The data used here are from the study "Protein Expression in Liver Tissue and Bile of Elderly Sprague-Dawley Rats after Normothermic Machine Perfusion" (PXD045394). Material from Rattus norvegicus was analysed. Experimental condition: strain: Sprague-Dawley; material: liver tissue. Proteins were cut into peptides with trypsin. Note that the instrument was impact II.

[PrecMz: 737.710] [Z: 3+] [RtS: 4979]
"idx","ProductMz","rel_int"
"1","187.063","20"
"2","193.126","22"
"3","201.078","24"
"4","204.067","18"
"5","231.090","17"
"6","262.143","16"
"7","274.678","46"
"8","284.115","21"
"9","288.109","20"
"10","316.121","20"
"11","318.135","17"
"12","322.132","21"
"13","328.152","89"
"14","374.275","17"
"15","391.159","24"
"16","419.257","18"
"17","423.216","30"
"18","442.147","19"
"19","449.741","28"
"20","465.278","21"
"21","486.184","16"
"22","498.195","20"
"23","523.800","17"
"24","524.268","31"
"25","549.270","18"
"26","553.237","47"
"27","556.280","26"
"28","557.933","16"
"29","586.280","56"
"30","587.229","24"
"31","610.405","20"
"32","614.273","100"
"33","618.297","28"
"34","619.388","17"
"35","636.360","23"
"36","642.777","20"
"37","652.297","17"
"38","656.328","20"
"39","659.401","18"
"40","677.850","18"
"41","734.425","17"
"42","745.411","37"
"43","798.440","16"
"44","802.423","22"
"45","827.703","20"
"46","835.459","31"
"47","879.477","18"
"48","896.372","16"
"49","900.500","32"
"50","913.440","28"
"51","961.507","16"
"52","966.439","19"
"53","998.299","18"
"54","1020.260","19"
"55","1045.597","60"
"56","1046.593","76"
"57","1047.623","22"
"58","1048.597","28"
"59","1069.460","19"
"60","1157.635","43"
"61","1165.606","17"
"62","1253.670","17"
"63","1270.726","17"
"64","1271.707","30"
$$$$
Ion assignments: y4^2 = 274.68; y5 +A = 619.39; y6 +D = 734.43; y7 +T = 835.46; y9 +PL = 1045.60; y11 +PQ = 1270.73; b6 = 614.27; y11-NH3 = 1253.67; a6 = 586.28; y9 isotope = 1046.59
Proposed peptides:
- AQEEGVPETPQPLTDAFLLR (prob. 0.90)
Elemental formula: C98H155N25O33 | Monoisotopic mass: 2210.1219 Da | Bond coverage: 7 of 19 | From protein: Alpha-tocopherol transfer protein (Ttpa, P41034)